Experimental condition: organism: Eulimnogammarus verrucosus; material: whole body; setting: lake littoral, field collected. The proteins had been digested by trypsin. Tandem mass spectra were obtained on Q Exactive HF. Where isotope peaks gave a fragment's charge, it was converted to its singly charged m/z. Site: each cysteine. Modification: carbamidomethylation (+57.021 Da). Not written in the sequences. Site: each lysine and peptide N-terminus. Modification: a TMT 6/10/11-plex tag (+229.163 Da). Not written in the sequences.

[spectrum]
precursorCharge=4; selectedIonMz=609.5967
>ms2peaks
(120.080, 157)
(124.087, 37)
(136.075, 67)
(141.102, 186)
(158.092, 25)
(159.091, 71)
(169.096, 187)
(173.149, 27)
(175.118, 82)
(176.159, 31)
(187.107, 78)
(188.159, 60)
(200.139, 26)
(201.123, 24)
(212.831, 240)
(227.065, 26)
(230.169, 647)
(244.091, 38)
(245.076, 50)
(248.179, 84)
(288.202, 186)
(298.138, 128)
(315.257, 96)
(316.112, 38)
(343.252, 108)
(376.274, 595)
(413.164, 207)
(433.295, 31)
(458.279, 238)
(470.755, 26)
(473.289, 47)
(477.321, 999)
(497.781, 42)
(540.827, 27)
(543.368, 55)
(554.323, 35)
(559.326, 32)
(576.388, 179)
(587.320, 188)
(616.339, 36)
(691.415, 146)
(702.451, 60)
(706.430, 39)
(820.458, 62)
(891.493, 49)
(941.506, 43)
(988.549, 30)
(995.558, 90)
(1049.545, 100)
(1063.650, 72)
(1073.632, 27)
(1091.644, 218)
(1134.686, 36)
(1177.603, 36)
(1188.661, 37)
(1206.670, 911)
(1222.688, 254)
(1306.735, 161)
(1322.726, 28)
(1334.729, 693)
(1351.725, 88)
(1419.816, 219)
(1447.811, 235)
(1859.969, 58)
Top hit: no reliable match
Observed mass: 2434.358 Da